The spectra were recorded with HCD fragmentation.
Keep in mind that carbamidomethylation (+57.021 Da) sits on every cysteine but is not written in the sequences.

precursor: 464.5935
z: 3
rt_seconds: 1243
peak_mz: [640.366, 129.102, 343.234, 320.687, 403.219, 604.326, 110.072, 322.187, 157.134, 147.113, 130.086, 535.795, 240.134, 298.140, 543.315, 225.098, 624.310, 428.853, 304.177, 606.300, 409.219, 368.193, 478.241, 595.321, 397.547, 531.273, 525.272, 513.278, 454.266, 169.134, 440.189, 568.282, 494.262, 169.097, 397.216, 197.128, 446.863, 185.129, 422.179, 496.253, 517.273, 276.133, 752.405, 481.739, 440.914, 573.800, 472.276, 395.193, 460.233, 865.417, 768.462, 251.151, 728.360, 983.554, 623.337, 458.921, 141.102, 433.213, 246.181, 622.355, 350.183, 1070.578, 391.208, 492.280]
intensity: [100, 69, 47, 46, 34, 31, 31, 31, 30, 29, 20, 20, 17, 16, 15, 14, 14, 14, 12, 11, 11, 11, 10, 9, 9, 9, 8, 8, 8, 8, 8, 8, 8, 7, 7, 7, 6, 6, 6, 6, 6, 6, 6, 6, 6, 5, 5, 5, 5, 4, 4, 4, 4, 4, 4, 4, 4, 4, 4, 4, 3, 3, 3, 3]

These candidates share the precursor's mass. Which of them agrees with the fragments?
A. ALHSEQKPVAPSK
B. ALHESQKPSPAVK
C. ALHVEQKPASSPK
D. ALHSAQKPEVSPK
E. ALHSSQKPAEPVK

ALHSSQKPAEPVK, candidate E.

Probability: 99%
Explained peaks:
110.072	imm(H)
129.102	y1-H2O
130.086	y1-NH3
141.102	internal-PA-CO
147.113	y1
157.134	a2
169.097	internal-PA
169.134	internal-PV-CO
185.129	b2
197.128	internal-PV
225.098	internal-HS
246.181	y2
251.151	internal-LH
298.140	internal-PAE
304.177	b3-H2O
320.687	y6++
322.187	b3
343.234	y3
368.193	b7-NH3++
391.208	b4-H2O
395.193	internal-PAEP
403.219	y11+++
409.219	b4
440.189	internal-HSSQ
440.914	y12+++
454.266	y4-H2O
458.921	p-NH3+++
472.276	y4
478.241	b5-H2O
492.280	y9++
494.262	internal-PAEPV
496.253	b5
525.272	b10++
535.795	y10++
543.315	y5
573.800	b11++
595.321	y11-H2O++
604.326	y11++
606.300	b6-H2O
622.355	y6-H2O
623.337	b12++
624.310	b6
640.366	y6
752.405	b7
768.462	y7
983.554	y9
1070.578	y10